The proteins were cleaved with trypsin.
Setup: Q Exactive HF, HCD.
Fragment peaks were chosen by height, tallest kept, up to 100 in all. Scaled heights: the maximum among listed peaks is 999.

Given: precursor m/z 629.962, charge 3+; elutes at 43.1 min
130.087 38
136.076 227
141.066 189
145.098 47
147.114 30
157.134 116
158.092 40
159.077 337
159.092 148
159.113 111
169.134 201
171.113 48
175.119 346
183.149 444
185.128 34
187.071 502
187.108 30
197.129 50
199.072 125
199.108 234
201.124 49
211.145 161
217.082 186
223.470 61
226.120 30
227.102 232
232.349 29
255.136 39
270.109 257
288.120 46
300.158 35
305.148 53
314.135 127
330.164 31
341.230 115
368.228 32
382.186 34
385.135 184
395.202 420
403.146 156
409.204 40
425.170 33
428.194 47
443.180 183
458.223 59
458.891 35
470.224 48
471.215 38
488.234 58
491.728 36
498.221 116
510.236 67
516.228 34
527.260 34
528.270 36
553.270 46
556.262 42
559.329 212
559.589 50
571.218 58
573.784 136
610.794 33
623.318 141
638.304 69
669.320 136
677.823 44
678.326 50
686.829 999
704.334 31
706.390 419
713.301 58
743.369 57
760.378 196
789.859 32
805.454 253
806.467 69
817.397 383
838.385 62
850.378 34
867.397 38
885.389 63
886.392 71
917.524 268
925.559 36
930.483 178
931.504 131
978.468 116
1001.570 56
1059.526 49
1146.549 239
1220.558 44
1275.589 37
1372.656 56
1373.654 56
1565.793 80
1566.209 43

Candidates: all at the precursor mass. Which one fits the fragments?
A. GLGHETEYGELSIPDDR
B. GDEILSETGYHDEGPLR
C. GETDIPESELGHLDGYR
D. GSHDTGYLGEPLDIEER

The answer is C. Number of matched b and y ions: 2 for A, 2 for B, 20 for C and 1 for D.

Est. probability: 99%
Fragment matches: imm Y (136.076), y1-NH3 (158.092), a2 (159.077), internal LG (171.113), y1 (175.119), internal IP-CO (183.149), b2 (187.071), internal TD-H2O (199.072), internal PE-CO (199.108), internal IP (211.145), internal TD (217.082), internal PE (227.102), b3-H2O (270.109), b3 (288.120), internal ELG (300.158), internal PES (314.135), internal TDI (330.164), b4-H2O (385.135), y3 (395.202), b4 (403.146), y7++ (409.204), internal PESE (443.180), a5 (488.234), b5-H2O (498.221), y4 (510.236), b5 (516.228), internal PESEL (556.262), y10++ (573.784), y5 (623.318), y11++ (638.304), y12-H2O++ (677.823), y12-NH3++ (678.326), y12++ (686.829), y13++ (743.369), y6 (760.378), y7 (817.397), y8 (930.483), y9 (1059.526), y10 (1146.549), y11 (1275.589), y12 (1372.656), y12 isotope (1373.654)